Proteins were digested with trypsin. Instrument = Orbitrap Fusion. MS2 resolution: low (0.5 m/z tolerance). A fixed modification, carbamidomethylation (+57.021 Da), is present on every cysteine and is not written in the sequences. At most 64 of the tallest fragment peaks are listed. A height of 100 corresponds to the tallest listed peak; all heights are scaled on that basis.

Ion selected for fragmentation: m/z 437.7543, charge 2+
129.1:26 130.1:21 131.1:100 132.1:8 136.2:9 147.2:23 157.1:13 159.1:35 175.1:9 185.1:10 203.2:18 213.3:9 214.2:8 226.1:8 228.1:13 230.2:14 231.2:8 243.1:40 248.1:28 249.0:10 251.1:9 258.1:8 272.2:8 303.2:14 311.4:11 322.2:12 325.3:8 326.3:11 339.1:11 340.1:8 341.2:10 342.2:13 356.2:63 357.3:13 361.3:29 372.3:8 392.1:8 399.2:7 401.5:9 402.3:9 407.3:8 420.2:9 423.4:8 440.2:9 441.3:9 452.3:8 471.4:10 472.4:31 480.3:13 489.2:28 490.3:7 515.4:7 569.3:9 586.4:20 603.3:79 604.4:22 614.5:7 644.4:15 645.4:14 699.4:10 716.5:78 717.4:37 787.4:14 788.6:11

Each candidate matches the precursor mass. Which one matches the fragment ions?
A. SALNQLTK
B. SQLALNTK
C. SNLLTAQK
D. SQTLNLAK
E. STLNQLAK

Pick A, SALNQLTK. Matches (b and y ions) = 9 for A, 3 for B, 2 for C, 2 for D and 3 for E.

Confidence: very high
Fragment assignments:
  129.1 y1-H2O
  131.1 a2
  147.2 y1
  159.1 b2
  230.2 y2-H2O
  248.1 y2
  272.2 b3
  361.3 y3
  489.2 y4
  490.3 y4 isotope
  603.3 y5
  604.4 y5 isotope
  699.4 y6-NH3
  716.5 y6
  717.4 y6 isotope
  787.4 y7